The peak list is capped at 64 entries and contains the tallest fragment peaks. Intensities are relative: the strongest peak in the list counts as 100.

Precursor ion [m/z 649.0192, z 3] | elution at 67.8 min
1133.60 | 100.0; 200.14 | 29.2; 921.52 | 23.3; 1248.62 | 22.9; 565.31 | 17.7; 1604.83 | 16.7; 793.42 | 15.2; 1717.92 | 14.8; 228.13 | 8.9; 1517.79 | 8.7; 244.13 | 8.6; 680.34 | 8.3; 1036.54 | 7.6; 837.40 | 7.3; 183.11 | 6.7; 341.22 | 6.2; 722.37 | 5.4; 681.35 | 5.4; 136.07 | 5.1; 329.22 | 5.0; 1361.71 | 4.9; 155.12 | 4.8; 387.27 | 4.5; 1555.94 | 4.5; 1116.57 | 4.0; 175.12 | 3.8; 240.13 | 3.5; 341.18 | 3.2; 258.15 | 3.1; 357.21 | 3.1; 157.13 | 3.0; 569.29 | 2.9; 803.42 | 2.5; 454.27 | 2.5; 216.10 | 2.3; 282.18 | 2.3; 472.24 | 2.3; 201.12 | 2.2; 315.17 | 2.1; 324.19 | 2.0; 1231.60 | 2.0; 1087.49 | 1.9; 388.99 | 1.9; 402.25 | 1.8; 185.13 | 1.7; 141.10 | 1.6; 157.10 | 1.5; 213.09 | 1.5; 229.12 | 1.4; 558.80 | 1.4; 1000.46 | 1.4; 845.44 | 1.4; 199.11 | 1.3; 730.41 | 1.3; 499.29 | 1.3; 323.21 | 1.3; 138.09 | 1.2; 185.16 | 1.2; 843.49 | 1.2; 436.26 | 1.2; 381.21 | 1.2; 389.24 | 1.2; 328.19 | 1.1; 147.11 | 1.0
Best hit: NLLSGVLDPDKLDYLNR (prob. 99%)
From protein: HD domain-containing protein (FUT82_15730, A0A0B7H226)
Measured neutral mass: 1944.036 Da
Ions assigned:
Imm-Y: 136.07
int. GV: 157.10
y1+: 175.12
int. LS-H2O: 183.11
a2+: 200.14
int. LS: 201.12
int. DP: 213.09
b2+: 228.13
int. LD: 229.12
int. LSG-H2O: 240.13
int. DK: 244.13
int. LSG: 258.15
b3-H2O+: 323.21
b3-NH3+: 324.19
int. VLD: 328.19
int. PDK: 341.18
b3+: 341.22
int. DKL: 357.21
y3+: 402.25
int. PDKL: 454.27
int. DKLD: 472.24
y4+: 565.31
int. PDKLD: 569.29
y5+: 680.34
y11++: 681.35
y12-NH3++: 722.37
y6+: 793.42
y7+: 921.52
y8+: 1036.54
y9-NH3+: 1116.57
y9+: 1133.60
y10-NH3+: 1231.60
y10+: 1248.62
y11+: 1361.71
y13+: 1517.79
y14+: 1604.83
y15+: 1717.92
Probably co-isolated: ALTNVFVNSYDGFELEK (3+), giving y1+ 147.11, b2+ 185.13, y3+ 389.24, b5+ 499.29, y7+ 837.40, y8+ 1000.46, y9+ 1087.49

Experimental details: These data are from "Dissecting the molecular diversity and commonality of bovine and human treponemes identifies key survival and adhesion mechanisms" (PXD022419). Experimental condition: organism: Treponema phagedenis; material: cell pellet. Digestion of the proteins employed trypsin. Acquired on Q Exactive.